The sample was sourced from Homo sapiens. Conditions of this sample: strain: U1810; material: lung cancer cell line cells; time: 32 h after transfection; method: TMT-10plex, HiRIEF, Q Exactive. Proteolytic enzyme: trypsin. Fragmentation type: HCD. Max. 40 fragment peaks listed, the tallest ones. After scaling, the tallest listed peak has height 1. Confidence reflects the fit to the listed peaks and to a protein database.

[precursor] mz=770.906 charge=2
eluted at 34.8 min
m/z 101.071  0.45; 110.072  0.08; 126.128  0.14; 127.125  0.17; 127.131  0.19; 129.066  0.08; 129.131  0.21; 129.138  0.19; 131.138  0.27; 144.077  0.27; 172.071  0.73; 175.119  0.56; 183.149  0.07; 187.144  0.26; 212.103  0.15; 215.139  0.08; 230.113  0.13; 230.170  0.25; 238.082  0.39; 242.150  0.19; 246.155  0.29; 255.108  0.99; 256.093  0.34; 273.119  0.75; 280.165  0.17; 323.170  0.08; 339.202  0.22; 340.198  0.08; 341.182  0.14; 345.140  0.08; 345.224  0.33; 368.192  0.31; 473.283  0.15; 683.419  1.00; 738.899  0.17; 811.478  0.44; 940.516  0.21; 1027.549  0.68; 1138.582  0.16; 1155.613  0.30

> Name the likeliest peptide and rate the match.
[+43.0058]-QTLQSEQPLQVAR
Confidence in the match: 0.99

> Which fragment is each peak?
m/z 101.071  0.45 [immonium Q]; 110.072  0.08 [n/a]; 126.128  0.14 [n/a]; 127.125  0.17 [n/a]; 127.131  0.19 [n/a]; 129.066  0.08 [n/a]; 129.131  0.21 [n/a]; 129.138  0.19 [n/a]; 131.138  0.27 [n/a]; 144.077  0.27 [a1]; 172.071  0.73 [b1]; 175.119  0.56 [y1]; 183.149  0.07 [n/a]; 187.144  0.26 [internal TL-CO]; 212.103  0.15 [n/a]; 215.139  0.08 [internal TL]; 230.113  0.13 [n/a]; 230.170  0.25 [n/a]; 238.082  0.39 [n/a]; 242.150  0.19 [internal LQ]; 246.155  0.29 [y2]; 255.108  0.99 [b2-H2O]; 256.093  0.34 [b2-NH3]; 273.119  0.75 [b2]; 280.165  0.17 [n/a]; 323.170  0.08 [n/a]; 339.202  0.22 [internal QPL]; 340.198  0.08 [n/a]; 341.182  0.14 [n/a]; 345.140  0.08 [internal QSE]; 345.224  0.33 [y3]; 368.192  0.31 [b3-H2O]; 473.283  0.15 [y4]; 683.419  1.00 [y6]; 738.899  0.17 [n/a]; 811.478  0.44 [y7]; 940.516  0.21 [y8]; 1027.549  0.68 [y9]; 1138.582  0.16 [y10-NH3]; 1155.613  0.30 [y10]